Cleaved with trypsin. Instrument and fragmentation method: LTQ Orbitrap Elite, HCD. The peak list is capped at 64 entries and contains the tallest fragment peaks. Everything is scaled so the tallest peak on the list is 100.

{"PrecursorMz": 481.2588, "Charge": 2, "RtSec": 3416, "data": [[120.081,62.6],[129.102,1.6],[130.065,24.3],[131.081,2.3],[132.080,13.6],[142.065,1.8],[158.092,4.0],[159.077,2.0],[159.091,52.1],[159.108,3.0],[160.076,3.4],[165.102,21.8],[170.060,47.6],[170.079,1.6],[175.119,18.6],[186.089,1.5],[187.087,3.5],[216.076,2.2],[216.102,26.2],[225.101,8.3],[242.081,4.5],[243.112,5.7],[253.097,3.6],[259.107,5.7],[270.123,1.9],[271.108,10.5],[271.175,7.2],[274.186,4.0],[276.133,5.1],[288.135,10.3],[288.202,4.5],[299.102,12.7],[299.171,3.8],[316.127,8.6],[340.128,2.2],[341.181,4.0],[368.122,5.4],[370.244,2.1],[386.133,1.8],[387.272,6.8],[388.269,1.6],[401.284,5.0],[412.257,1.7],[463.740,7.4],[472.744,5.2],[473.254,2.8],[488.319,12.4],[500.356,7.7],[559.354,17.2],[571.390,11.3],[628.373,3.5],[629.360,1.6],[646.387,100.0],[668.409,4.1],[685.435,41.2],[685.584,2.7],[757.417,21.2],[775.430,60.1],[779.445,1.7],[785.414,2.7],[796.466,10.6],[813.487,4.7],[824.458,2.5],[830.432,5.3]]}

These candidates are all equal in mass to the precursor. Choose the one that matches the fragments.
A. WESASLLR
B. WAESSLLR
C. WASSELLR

WESASLLR, candidate A. Matched fragment ions of the b and y series: 8 for A, 5 for B and 4 for C.

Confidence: 0.99
Assigned peaks: y1 175.119 | y2 288.202 | y3 401.284 | y4 488.319 | y5 559.354 | y6 646.387 | y7 775.430 | b2 316.127 | y1-NH3 158.092 | y2-NH3 271.175 | y6-H2O 628.373 | y6-NH3 629.360 | y7-H2O 757.417 | a2 288.135 | p-NH3(2+) 472.744 | int(SA-CO) 131.081 | int(SA) 159.077 | Imm-W 159.091